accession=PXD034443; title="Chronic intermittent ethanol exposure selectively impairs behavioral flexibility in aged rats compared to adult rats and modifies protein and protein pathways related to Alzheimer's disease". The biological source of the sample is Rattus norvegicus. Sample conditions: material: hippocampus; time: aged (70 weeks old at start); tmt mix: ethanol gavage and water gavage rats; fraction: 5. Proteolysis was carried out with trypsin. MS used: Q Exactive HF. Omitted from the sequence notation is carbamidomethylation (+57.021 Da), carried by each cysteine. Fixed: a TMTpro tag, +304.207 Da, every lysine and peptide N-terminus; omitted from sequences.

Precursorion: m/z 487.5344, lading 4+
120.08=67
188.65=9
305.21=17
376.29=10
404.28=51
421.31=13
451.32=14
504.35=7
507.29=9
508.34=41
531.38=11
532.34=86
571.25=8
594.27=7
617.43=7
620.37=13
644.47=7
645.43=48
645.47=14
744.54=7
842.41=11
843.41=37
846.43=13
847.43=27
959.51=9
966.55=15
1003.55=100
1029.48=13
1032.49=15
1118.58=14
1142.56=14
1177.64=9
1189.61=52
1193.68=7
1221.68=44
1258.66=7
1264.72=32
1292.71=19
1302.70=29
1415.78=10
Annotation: imm. F = 120.08, cleaved tag = 305.21, a1 = 376.29, b1 = 404.28, y1 = 451.32, a2 = 504.35, y2 = 508.34, b2 = 532.34, a3 = 617.43, b3 = 645.43, b6 = 966.55, y8 = 1118.58, y9 = 1189.61, a9 = 1193.68, b9 = 1221.68, a10 = 1264.72, b10 = 1292.71, y10 = 1302.70, y11 = 1415.78
Plausible peptides: {"VQLLADPTGAFGK + a sodium ion in place of a proton (+21.982 Da) (site open)": 0.90}
Protein's organism: Rattus norvegicus